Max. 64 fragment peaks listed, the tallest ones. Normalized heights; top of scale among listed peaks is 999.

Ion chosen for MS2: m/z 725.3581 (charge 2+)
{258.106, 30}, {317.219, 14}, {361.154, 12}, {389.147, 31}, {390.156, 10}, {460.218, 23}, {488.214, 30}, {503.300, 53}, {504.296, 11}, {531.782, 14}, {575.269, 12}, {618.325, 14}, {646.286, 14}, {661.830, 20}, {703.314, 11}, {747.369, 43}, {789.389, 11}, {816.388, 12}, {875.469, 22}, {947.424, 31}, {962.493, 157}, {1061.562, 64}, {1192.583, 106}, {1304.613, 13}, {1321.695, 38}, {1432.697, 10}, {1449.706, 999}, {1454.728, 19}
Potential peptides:
1. GAEMVSKEDWGLK	99%
Formula: C63H100N16O21S; Calculated mass: 1448.6970 Da; Explained intensity: 89%; From protein: Small ribosomal subunit protein bS6 (rpsF, A5FE77); Protein's organism: Flavobacterium johnsoniae; Stretches of unproven order: G1-E3, G11-K13
Interpreted peaks: 258.106 [b3], 317.219 [y3], 361.154 [a4], 389.147 [b4], 488.214 [b5], 503.300 [y4], 618.325 [y5], 747.369 [y6], 875.469 [y7], 947.424 [b9], 962.493 [y8], 1061.562 [y9], 1192.583 [y10], 1304.613 [y11-17], 1449.706 [precursor]

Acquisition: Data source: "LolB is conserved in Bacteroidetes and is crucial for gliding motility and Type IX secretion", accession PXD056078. The biological source of the sample is Flavobacterium johnsoniae. Protease used: trypsin. The spectra were recorded on timsTOF Pro.